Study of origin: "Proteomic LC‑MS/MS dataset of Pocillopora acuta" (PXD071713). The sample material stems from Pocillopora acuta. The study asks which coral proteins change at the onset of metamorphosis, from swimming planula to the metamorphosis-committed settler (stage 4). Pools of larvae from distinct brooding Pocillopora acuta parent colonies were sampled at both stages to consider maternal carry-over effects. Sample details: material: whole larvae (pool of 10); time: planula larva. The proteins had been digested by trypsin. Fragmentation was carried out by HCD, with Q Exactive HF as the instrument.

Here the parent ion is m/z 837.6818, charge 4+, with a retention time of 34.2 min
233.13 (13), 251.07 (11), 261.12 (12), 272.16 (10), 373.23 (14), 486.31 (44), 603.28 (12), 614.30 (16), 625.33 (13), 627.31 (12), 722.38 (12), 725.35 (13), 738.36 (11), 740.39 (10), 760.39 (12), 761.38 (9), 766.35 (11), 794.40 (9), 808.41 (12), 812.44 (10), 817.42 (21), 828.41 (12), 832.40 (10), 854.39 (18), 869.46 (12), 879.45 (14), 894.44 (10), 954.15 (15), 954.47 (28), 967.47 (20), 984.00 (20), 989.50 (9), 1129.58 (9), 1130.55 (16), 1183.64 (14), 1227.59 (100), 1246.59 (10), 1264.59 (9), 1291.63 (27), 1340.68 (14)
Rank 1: MLKIPYENVYKPGTDQKLPYIEYQGETK via the M+2 peak
Confidence: highly likely
Molecular formula: C154H237N35O46S
Theoretical neutral mass: 3344.7003 Da
Explained intensity: 54%
Backbone bonds with an ion: 10 of 27
Neutral mass: 3346.698 Da (M+2 peak)
Order not shown by the fragments: M1-K3, P5-N8, Y10-K11, P12-K17, P19-Y20, Y23-K28
Fragment annotation: 233.13 PY-CO internal, 261.12 PY internal, 373.23 b3, 486.31 b4, 603.28 PYENV internal, 614.30 y10^2, 627.31 PGTDQK internal, 725.35 y6, 766.35 PYENVY internal, 854.39 y7, 954.15 y24^3, 967.47 y8, 984.00 y17^2, 989.50 b8, 1129.58 y19^2, 1227.59 y10, 1340.68 y11